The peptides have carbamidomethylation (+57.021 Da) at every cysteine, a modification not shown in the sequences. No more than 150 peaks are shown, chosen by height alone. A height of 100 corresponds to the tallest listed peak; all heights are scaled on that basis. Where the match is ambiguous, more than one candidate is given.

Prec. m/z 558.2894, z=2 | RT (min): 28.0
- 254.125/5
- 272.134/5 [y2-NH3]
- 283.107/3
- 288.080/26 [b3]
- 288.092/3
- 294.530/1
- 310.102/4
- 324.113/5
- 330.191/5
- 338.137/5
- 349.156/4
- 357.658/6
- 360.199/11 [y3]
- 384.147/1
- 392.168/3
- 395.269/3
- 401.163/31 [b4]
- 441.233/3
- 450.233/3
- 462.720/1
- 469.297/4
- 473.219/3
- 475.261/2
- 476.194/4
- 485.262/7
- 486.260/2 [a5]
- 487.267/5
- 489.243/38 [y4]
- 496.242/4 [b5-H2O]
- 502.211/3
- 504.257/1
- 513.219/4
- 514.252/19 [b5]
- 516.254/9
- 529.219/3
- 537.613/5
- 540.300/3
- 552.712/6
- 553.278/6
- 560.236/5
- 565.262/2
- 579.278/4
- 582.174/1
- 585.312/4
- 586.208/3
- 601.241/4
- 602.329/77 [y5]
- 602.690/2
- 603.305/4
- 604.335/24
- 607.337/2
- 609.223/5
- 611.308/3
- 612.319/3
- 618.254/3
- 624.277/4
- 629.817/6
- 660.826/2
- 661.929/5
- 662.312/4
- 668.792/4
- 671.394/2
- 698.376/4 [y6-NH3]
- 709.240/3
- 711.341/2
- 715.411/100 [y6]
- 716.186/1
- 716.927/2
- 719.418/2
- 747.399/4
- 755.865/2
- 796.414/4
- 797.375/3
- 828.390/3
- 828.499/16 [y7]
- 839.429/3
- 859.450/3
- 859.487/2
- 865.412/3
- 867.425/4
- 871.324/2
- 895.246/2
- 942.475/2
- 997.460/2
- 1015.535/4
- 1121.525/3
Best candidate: DGDILIEANR
Estimated probability: 0.99
Elemental formula: C46H78N14O18; Error: +2.1 ppm; Share of listed intensity explained: 55%; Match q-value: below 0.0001; Protein: Peptidyl-tRNA hydrolase domain protein (BruAb1_2063, Q57AH0); Protein positions: 77-86; Species: Brucella abortus; Observed mass: 1114.564 Da

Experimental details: Sample species: Brucella abortus. Conditions of this sample: material: cell lysate; extract: Strep-tag affinity pull-down of MpcA (MagStrep XT beads). Peptides were produced with trypsin as the protease. Instrument used: timsTOF Pro.